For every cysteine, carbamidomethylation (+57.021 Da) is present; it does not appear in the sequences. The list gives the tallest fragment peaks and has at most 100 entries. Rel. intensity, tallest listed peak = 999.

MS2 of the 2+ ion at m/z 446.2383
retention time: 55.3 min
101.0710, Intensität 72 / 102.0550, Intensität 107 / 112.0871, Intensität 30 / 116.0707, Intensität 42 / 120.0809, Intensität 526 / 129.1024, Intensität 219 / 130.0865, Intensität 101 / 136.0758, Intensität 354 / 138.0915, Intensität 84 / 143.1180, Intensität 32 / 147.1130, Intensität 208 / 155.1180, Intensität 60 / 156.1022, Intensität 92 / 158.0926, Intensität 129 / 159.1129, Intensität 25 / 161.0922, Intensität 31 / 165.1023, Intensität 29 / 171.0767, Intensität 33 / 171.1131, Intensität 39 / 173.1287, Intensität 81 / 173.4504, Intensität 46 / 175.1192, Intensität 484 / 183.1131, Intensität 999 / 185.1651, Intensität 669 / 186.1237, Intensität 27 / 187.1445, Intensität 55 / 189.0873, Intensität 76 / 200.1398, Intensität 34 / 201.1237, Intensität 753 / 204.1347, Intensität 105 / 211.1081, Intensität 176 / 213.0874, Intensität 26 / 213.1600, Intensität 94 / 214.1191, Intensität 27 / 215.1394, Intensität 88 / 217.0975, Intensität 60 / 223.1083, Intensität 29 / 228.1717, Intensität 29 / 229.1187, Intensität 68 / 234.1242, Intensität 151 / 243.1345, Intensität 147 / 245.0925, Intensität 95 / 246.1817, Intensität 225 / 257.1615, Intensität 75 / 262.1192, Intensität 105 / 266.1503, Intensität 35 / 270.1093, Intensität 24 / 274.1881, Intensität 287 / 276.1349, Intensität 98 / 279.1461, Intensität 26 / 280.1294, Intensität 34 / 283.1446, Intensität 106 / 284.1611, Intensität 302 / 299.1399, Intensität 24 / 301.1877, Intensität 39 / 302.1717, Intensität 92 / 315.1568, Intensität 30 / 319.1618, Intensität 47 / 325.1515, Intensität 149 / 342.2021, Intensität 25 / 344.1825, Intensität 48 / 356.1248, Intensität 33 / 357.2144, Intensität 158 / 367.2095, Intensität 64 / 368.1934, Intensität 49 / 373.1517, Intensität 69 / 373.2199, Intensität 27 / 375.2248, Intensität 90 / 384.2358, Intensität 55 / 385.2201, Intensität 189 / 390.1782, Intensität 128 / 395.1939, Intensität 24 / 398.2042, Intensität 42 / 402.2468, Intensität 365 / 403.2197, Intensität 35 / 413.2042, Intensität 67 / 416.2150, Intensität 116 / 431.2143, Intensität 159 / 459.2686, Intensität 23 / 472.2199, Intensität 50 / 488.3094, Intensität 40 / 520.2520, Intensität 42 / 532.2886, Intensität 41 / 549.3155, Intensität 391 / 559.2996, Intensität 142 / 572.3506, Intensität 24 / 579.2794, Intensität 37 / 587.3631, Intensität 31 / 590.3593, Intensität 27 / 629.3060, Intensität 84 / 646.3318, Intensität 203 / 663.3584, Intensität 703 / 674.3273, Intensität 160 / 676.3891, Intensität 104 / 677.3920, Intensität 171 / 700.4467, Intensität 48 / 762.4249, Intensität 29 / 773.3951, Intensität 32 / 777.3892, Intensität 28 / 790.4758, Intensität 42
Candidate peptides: {"EVNFQVR": "almost certain"}
Mods: none | Molecular formula: C39H62N12O12 | Monoisotopic mass: 890.4610 Da | Precursor mass error: +1.2 ppm | Cleavages seen: 6 of 6 | Protein match: ABC transporter, ATP-binding protein (macB, D5RCB2) | Organism: Fusobacterium nucleatum | Neutral mass: 890.462 Da
Assignments: 175.12: y1, 274.19: y2, 402.25: y3, 549.32: y4, 663.36: y5, 762.42: y6, 229.12: b2, 158.09: y1-NH3, 257.16: y2-NH3, 384.24: y3-H2O, 385.22: y3-NH3, 532.29: y4-NH3, 646.33: y5-NH3, 211.11: b2-H2O, 325.15: b3-H2O, 472.22: b4-H2O, 102.06: a1, 201.12: a2, 390.18: int NFQ, 101.07: Imm-Q, 112.09: Imm-R-NH3, 120.08: Imm-F

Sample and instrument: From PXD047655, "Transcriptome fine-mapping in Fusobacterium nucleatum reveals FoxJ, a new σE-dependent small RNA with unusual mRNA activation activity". In terms of species, the sample is from Fusobacterium nucleatum subsp. nucleatum ATCC 23726. Experimental condition: strain: ATCC 23726; material: cells; genome: NZ_CP028109.1. Proteolysis: trypsin. Mass spectrometer Orbitrap Fusion, fragmentation HCD.